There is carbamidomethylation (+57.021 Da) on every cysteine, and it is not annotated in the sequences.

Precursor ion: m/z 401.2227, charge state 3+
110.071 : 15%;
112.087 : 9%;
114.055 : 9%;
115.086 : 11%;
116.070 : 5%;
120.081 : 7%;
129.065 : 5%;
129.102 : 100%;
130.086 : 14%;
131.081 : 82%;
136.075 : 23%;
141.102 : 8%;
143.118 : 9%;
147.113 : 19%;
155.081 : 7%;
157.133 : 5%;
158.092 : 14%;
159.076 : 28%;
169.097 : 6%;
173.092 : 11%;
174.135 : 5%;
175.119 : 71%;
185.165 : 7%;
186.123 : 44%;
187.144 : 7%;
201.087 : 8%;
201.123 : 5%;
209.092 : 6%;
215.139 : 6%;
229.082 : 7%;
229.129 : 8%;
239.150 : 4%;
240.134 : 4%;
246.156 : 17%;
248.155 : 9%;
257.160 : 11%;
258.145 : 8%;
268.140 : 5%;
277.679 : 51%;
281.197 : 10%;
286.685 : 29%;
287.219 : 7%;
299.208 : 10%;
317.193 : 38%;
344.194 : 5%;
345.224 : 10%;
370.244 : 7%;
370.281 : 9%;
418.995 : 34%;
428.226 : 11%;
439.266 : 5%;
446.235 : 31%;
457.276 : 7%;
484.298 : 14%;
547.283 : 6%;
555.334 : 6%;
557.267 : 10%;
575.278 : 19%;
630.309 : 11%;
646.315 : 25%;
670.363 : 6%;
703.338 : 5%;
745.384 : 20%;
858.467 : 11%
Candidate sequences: {"SAGKIVAEEAAR": 0.99}
Elemental formula: C50H88N16O18
Share of listed intensity explained: 43%
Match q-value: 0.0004
Neutral mass: 1200.646 Da
Order not fixed by the main ion series: S1-A2, G3-K4
Marked peaks: immonium R-NH3 = 112.087, a2 = 131.081, y1-NH3 = 158.092, b2 = 159.076, y1 = 175.119, y2-NH3 = 229.129, y2 = 246.156, internal AGK = 257.160, internal GKI = 299.208, y3 = 317.193, b4 = 344.194, internal AGKI = 370.244, y4-H2O = 428.226, b5-H2O = 439.266, y4 = 446.235, b5 = 457.276, y5-H2O = 557.267, y5 = 575.278, y6 = 646.315, y7 = 745.384, y8 = 858.467

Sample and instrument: Protease used: trypsin. Mass spectrometer: Orbitrap Fusion Lumos. Fragmentation method: HCD.